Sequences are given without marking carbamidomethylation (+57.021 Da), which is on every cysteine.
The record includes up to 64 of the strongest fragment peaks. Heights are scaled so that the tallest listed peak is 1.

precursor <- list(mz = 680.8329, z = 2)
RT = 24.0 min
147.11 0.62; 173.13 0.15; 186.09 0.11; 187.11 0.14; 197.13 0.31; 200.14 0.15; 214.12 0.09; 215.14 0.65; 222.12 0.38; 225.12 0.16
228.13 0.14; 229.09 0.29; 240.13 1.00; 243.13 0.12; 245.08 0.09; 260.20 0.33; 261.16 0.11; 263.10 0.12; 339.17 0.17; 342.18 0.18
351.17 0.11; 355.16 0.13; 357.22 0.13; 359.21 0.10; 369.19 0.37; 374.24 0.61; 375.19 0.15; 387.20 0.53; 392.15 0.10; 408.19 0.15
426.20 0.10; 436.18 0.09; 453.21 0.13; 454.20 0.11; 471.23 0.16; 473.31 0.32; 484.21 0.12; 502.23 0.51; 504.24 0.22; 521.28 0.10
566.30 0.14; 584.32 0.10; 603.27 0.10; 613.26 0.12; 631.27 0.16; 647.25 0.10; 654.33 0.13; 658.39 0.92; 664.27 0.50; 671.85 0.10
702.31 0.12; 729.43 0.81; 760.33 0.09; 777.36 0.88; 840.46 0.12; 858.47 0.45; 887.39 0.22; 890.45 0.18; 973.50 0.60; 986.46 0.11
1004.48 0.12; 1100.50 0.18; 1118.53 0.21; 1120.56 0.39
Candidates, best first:
  EINNILCENNK: very strong
Mods: only the fixed ones
Molecular formula: C55H93N17O21S
Precursor error: +4.4 ppm
Explained intensity: 34%
Cleavages seen: 9 of 10
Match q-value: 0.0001
Neutral mass: 1359.651 Da
Order taken from the database: E1-I2
Peak labels: 147.11 [y1], 215.14 [a2], 225.12 [b2-H2O], 243.13 [b2], 261.16 [y2], 339.17 [b3-H2O], 342.18 [internal-INN], 387.20 [internal-ILC], 453.21 [b4-H2O], 454.20 [b4-NH3], 504.24 [y4], 566.30 [b5-H2O], 647.25 [y5-NH3], 664.27 [y5], 760.33 [y6-NH3], 777.36 [y6], 890.45 [y7], 986.46 [b8], 1004.48 [y8], 1100.50 [b9], 1118.53 [y9]

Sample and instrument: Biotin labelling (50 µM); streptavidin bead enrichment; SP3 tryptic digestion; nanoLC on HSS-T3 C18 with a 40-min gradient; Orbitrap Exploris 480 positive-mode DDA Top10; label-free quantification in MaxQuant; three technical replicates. Experimental condition: organism: Plasmodium falciparum; strain: NF54; extract: streptavidin pull-down of biotinylated proteins; method: nanoLC-MS/MS Orbitrap Exploris 480 DDA positive mode. The digestion used trypsin. The method of fragmentation was HCD.